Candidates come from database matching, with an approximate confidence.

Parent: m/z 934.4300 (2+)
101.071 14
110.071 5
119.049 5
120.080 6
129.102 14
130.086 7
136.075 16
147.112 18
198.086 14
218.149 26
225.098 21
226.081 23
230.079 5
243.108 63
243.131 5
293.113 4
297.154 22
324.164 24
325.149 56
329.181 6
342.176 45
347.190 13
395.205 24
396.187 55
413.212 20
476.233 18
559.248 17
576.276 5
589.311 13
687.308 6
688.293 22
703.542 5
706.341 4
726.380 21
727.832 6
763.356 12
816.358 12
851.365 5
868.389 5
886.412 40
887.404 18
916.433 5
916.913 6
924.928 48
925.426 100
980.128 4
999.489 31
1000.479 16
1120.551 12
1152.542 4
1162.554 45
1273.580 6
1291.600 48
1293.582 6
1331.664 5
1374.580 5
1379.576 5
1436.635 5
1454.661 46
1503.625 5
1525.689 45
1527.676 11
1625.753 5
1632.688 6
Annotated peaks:
y1 +K: 147.112
y2 +A: 218.149
y3 +E: 347.190
y4 +E: 476.233
y5 +L: 589.311
y6 +H: 726.380
y7 +C(+57.02): 886.412
y8 +L: 999.489
y9 +Y: 1162.554
y10 +E: 1291.600
y11 +Y: 1454.661
y11++: 727.832
y12 +A: 1525.689
y12++: 763.356
b2 +QN: 243.108
b3 +V: 342.176
b4 +A: 413.212
b5 +Y: 576.276
b7 +EY: 868.389
y1-H2O: 129.102
y1-NH3: 130.086
y3-H2O: 329.181
y10-H2O: 1273.580
y11-H2O: 1436.635
b2-H2O: 225.098
b2-NH3: 226.081
b3-H2O: 324.164
b3-NH3: 325.149
b4-H2O: 395.205
b4-NH3: 396.187
b5-NH3: 559.248
b6-H2O: 687.308
b6-NH3: 688.293
b13-NH3: 1632.688
b13-H2O++: 816.358
a1: 101.071
precursor-H2O++: 924.928
precursor-NH3++: 925.426
int LE: 243.131
int YE: 293.113
imm H: 110.071
imm Y: 136.075
Top candidate: QNVAYEYLC(+57.02)HLEEAK via the M+1 peak 90%
Formula: C82H123N21O27S
Monoisotopic mass: 1865.8618 Da
Backbone bonds with an ion: 13 of 14
From protein: Ras GTPase-activating-like protein IQGAP1 (IQGAP1, P46940)
Protein's organism: Homo sapiens
Neutral mass: 1866.845 Da (M+1 peak)

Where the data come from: Derived from Homo sapiens. Digestion protease: trypsin. Fragment ions were generated by HCD.